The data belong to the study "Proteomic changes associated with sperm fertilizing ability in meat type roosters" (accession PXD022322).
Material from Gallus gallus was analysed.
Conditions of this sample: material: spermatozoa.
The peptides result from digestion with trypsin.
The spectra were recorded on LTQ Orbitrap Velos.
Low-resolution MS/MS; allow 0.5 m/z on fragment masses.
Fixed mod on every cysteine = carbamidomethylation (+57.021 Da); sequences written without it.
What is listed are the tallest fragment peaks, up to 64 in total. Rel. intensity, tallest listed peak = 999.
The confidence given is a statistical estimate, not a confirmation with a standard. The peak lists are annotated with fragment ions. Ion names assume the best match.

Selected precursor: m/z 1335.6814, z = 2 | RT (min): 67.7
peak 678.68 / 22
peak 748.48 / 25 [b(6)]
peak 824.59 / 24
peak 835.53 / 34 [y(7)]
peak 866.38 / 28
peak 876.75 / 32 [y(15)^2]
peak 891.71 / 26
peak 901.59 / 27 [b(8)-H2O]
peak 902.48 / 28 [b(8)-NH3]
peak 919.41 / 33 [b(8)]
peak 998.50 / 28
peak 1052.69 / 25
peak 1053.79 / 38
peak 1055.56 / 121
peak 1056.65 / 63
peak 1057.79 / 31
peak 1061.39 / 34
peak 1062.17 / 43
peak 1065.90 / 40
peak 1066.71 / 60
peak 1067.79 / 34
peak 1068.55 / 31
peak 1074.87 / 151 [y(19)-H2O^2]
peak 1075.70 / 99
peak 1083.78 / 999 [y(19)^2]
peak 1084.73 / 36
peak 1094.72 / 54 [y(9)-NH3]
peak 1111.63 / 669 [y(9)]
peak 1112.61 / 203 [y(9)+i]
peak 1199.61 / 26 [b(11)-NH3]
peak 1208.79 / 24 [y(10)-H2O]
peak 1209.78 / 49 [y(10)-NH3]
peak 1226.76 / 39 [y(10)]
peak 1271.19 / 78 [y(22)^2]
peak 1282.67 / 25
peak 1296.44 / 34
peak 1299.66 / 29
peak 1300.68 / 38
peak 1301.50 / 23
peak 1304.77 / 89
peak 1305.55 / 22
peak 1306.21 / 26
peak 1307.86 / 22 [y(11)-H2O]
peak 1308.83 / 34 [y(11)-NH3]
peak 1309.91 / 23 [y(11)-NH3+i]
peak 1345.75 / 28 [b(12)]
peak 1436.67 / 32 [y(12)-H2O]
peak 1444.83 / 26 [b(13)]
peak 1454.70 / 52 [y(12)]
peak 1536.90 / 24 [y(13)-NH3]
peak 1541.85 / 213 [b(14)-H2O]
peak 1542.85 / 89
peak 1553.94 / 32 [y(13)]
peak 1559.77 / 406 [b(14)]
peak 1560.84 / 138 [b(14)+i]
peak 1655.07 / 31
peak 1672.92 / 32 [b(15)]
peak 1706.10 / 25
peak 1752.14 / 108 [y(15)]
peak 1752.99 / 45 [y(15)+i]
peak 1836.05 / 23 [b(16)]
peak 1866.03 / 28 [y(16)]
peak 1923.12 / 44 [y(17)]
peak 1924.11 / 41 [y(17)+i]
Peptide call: EIFDSRGNPTVEVDLYTNKGLFR, 99%
Modified residues: none | Formula: C119H184N32O38 | Calculated mass: 2669.3449 Da | Mass error: +1.2 ppm | Share of listed intensity explained: 76% | Bond coverage: 12 of 22 | Neutral mass: 2669.348 Da | Order not fixed by the main ion series: I2-D4, S5-R6, P9-T10, T17-R23